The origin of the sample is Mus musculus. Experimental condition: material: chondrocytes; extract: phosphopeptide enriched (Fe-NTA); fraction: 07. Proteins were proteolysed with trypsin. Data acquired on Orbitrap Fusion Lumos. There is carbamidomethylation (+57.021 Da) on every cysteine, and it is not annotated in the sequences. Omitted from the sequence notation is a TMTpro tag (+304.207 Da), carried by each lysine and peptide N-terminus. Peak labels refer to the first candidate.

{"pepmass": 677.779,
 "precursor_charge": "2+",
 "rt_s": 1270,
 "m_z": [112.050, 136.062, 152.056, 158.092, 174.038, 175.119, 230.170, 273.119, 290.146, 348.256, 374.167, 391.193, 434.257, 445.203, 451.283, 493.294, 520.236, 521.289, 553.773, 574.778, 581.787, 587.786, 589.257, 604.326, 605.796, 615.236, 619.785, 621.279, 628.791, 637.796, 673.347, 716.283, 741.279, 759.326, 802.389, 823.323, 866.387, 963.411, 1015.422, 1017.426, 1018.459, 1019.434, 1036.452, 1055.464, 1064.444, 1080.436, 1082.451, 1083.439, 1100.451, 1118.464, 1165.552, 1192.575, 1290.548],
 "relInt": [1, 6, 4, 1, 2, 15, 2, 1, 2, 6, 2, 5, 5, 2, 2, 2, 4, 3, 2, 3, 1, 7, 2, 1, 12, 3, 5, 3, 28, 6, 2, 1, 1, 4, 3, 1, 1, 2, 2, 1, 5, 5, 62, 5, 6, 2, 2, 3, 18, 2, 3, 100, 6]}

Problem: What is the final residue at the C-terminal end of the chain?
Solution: Arginine (R)

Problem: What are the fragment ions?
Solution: y1 +R = 175.119, y2 +D = 290.146, y3 +T = 391.193, y4 +E = 520.236, b1 +E = 434.257, b2 +S = 521.289, y1-NH3 = 158.092, y2-NH3 = 273.119, y3-NH3 = 374.167, y5-H3PO4 = 589.257, y7-H3PO4 = 823.323, b3-CH4SO = 604.326, b5-H3PO4 = 866.387, a2 = 493.294, parent-H3PO4²⁺ = 628.791

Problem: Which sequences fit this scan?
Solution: ESM[Oxidation]S[Phospho]ETDR
Confidence in the match: 0.95
Other contenders: none in contention